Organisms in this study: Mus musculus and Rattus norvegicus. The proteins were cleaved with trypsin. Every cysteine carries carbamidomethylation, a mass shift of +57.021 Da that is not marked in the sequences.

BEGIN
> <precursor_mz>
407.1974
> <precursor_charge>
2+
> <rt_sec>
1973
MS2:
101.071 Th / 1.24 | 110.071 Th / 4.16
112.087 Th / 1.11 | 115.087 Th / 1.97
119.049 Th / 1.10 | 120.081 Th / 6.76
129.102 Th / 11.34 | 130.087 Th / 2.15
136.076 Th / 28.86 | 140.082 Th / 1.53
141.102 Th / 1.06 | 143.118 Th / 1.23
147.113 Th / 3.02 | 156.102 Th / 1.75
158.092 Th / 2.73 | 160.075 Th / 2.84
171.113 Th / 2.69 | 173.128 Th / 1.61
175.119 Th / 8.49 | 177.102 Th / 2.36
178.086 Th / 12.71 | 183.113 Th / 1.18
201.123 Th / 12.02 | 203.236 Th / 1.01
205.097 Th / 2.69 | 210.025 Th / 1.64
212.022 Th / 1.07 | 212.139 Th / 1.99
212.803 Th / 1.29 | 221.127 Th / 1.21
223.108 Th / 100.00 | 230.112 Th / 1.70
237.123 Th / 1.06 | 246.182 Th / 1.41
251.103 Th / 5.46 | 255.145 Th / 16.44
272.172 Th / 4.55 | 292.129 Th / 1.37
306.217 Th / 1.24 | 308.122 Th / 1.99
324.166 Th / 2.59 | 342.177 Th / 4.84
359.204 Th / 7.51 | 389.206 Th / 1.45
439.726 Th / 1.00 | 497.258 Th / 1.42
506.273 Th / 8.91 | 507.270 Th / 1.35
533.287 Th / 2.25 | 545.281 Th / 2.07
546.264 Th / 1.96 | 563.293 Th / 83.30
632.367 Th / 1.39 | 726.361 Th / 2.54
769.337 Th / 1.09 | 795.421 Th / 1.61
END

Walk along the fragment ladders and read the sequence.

At charge 2+, a precursor m/z of 407.1974 gives a neutral mass of 812.380 Da.

y series, read from the C-terminus, starting from water plus a proton (19.018):
y1 175.119: +156.101 = R
y2 272.172: +97.053 = P
y3 359.204: +87.032 = S
y4 506.273: +147.069 = F
y5 563.293: +57.020 = G
y6 726.361: +163.068 = Y
MH+ - last y ion: 87.03 = S

We read the b series from the N-terminus, starting from a proton (1.007):
b2 251.103: +250.096 = a gap consistent with S + Y
b3 308.122: +57.019 = G

The assignment is SYGFSPR, and calculation gives its mass as 812.382 Da.

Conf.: almost certain
Fragment assignments:
- 112.087: immonium R-NH3
- 120.081: immonium F
- 136.076: immonium Y
- 158.092: y1-NH3
- 175.119: y1
- 177.102: int. GF-CO
- 205.097: int. GF
- 223.108: a2
- 251.103: b2
- 255.145: y2-NH3
- 272.172: y2
- 292.129: int. GFS
- 308.122: b3
- 342.177: y3-NH3
- 359.204: y3
- 506.273: y4
- 545.281: y5-H2O
- 546.264: y5-NH3
- 563.293: y5
- 726.361: y6